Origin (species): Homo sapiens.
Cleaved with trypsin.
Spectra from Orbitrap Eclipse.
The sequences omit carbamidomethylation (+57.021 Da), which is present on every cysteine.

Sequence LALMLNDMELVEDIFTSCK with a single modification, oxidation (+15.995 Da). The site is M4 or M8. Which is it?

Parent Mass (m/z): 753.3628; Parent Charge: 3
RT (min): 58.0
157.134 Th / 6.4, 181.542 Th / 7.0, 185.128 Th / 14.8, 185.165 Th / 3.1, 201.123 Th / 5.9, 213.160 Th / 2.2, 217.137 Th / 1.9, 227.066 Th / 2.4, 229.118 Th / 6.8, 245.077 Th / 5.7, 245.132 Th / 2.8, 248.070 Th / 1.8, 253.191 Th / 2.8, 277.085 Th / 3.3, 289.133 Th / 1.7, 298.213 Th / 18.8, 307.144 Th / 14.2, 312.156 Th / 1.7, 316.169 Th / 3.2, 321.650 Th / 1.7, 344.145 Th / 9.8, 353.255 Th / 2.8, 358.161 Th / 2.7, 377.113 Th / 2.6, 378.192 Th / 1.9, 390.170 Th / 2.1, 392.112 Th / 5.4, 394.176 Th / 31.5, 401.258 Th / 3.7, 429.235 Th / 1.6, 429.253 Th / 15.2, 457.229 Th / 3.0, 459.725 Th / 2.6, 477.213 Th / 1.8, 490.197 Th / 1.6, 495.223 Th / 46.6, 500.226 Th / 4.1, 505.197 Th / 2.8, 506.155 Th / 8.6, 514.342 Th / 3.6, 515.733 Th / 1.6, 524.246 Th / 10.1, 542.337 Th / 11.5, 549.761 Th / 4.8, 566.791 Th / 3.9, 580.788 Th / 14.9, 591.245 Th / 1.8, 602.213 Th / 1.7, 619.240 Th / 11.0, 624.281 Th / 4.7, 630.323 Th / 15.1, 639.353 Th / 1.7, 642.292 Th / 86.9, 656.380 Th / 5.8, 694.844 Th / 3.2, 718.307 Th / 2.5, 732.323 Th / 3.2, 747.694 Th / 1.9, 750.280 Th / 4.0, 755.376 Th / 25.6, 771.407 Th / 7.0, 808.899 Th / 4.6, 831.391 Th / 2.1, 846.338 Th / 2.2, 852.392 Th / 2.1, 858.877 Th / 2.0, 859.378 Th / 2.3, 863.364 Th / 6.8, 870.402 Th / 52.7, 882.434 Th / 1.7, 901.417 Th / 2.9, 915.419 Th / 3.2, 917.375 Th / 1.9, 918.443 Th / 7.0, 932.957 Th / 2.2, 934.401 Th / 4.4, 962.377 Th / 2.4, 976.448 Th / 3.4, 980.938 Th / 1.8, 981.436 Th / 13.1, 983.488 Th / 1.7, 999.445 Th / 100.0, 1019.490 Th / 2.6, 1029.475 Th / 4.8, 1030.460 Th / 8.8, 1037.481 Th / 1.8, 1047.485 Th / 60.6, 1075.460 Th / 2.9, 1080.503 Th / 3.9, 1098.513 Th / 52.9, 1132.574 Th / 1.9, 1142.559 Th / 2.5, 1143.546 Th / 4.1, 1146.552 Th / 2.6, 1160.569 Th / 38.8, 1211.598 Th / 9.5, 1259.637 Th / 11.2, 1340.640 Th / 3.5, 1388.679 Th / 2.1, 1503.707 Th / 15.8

Site = M8; peptide = LALMLNDM[Oxidation]ELVEDIFTSCK. b4 at 429.253, b5 at 542.337 and b7 at 771.407 can be explained by M8 but not by M4.

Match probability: 99%
Ions assigned: {"y2": 307.14, "y3": 394.18, "y4": 495.22, "y5": 642.29, "y5^2+": 321.65, "y6": 755.38, "y6^2+": 378.19, "y7": 870.40, "y8": 999.45, "y8^2+": 500.23, "y9": 1098.51, "y9^2+": 549.76, "y10": 1211.60, "y11": 1340.64, "y14^2+": 858.88, "y15^2+": 915.42, "y16^2+": 980.94, "y17^2+": 1037.48, "b2": 185.13, "b3": 298.21, "b4": 429.25, "b5": 542.34, "b6": 656.38, "b7": 771.41, "b8": 918.44, "b9": 1047.49, "b10": 1160.57, "b11": 1259.64, "b12": 1388.68, "b13": 1503.71, "y2-H2O": 289.13, "y4-H2O": 477.21, "y5-H2O": 624.28, "y7-H2O": 852.39, "y8-H2O": 981.44, "y9-H2O": 1080.50, "b6-NH3": 639.35, "b8-NH3": 901.42, "b9-CH4SO": 983.49, "b9-H2O": 1029.48, "b9-NH3": 1030.46, "b10-H2O": 1142.56, "b10-NH3": 1143.55, "a2": 157.13, "a4": 401.26, "a5": 514.34, "a9": 1019.49, "a10": 1132.57, "prec-NH3^3+": 747.69, "int LV-CO": 185.17, "int VE-CO": 201.12, "int LV": 213.16, "int LM-CO": 217.14, "int ED-H2O": 227.07, "int VE": 229.12, "int ED": 245.08, "int LM": 245.13, "int SC": 248.07, "int M[Oxidation]E": 277.09, "int ALM": 316.17, "int VED": 344.15, "int EDI": 358.16, "int NDM[Oxidation]": 377.11, "int M[Oxidation]EL": 390.17, "int DM[Oxidation]E": 392.11, "int LVED": 457.23, "int LNDM[Oxidation]": 490.20, "int DM[Oxidation]EL": 505.20, "int NDM[Oxidation]E": 506.16, "y14^2+ M+1": 859.38}